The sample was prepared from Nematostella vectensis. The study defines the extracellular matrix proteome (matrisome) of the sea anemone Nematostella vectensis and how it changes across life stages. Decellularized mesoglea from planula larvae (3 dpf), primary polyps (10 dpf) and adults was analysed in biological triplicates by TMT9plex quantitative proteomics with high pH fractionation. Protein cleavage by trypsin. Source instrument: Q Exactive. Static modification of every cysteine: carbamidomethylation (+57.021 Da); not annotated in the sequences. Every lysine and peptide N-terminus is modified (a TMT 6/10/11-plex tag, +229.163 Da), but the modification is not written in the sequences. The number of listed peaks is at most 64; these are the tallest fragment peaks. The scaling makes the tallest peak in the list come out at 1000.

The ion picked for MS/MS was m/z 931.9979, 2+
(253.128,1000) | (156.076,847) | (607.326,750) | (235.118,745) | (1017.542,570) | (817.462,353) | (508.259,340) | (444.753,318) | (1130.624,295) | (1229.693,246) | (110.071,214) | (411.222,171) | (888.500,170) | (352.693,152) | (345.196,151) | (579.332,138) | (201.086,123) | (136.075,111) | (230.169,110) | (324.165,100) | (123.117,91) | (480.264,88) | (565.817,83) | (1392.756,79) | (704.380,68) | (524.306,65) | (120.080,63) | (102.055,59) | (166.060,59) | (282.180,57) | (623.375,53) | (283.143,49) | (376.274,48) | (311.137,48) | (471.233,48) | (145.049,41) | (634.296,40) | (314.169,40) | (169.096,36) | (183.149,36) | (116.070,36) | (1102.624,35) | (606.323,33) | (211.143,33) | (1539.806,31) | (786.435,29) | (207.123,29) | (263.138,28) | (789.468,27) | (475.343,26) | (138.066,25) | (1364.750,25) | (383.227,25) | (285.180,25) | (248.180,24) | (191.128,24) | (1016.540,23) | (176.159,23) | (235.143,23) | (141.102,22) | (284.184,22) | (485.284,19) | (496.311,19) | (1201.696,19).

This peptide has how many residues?
It contains 14 residues.

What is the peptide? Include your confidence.
DYVPIAELVYFAPH (confident, 99%)

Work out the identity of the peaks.
m/z 102.055: Imm-E
m/z 110.071: Imm-H
m/z 120.080: Imm-F
m/z 136.075: Imm-Y
m/z 138.066: y1-H2O
m/z 141.102: int(AP-CO)
m/z 156.076: y1
m/z 169.096: int(AP)
m/z 183.149: int(PI-CO)
m/z 201.086: int(AE)
m/z 211.143: int(PI)
m/z 230.169: cleaved tag
m/z 235.118: y2-H2O
m/z 235.143: int(YV-CO)
m/z 253.128: y2
m/z 263.138: int(YV)
m/z 282.180: int(PIA)
m/z 283.143: int(YF-CO)
m/z 311.137: int(YF)
m/z 314.169: int(IAE)
m/z 324.165: y3
m/z 345.196: b1
m/z 411.222: int(PIAE)
m/z 471.233: y4
m/z 480.264: a2
m/z 508.259: b2
m/z 524.306: int(PIAEL)
m/z 579.332: a3
m/z 607.326: b3
m/z 623.375: int(PIAELV)
m/z 634.296: y5
m/z 704.380: b4
m/z 789.468: a5
m/z 817.462: b5
m/z 888.500: b6
m/z 1017.542: b7
m/z 1102.624: a8
m/z 1130.624: b8
m/z 1201.696: a9
m/z 1229.693: b9
m/z 1392.756: b10

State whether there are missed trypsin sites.
The peptide contains none.

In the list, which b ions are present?
b1, b2, b3, b4, b5, b6, b7, b8, b9 and b10.